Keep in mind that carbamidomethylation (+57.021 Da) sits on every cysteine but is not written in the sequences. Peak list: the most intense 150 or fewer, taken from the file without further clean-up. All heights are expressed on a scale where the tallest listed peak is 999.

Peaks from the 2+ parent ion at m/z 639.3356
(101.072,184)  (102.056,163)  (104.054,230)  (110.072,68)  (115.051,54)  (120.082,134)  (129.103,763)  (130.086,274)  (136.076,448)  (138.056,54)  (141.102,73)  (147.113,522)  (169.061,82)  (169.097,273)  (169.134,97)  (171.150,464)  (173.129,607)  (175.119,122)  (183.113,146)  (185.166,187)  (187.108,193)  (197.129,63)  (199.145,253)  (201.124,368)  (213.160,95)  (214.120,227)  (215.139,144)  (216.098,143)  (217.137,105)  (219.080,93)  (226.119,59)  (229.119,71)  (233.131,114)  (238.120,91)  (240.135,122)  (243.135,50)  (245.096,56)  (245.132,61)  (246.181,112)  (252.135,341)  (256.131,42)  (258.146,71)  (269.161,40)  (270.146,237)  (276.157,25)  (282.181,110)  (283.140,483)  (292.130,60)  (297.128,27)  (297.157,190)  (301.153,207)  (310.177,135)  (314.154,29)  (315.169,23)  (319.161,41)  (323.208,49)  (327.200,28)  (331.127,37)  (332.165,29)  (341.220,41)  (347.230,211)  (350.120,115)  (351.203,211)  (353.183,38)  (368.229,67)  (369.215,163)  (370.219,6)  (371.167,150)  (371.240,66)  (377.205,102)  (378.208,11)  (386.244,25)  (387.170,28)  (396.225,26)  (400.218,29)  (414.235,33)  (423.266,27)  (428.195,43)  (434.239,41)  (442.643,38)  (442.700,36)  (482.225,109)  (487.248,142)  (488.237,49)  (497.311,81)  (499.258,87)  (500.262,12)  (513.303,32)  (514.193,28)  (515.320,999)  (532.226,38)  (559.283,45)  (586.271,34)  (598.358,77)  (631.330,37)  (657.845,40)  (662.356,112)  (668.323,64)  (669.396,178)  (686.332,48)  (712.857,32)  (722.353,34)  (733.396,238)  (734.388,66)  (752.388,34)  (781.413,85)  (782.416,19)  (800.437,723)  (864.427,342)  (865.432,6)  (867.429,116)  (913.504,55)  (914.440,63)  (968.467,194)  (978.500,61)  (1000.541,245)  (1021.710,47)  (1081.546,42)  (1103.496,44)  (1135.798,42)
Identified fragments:
104.054: Imm-M
115.051: b2
129.103: y1-H2O
130.086: y1-NH3
147.113: y1
214.120: b3
246.181: y2
252.135: internal PAT-H2O
270.146: internal PAT
283.140: b4-H2O
301.153: b4
314.154: internal SIM-H2O
332.165: internal SIM
347.230: y3
350.120: internal MAM[Oxidation]
369.215: internal PATV
370.219: internal PATV isotope
386.244: a5
387.170: internal AM[Oxidation]PA
396.225: b5-H2O
414.235: b5
497.311: y5-H2O
515.320: y5
598.358: y6-CH4SO
662.356: y6
669.396: y7-CH4SO
733.396: y7
800.437: y8-CH4SO
864.427: y8
865.432: y8 isotope
Best match: GGVSIMAM[Oxidation]PATVK
How sure: very high, 99%
Mods: oxidation on M8
Molecular formula: C54H96N14O17S2
Theoretical neutral mass: 1276.6519 Da
Backbone bonds with an ion: 10 of 12
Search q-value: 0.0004
Observed mass: 1276.657 Da
Residues whose order the peaks leave open: P9-A10

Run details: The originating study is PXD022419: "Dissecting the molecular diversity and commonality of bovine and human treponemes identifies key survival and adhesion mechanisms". The sample: organism: Treponema sp. T19; material: cell pellet. The proteins underwent trypsin digestion. For these measurements the instrument was Q Exactive.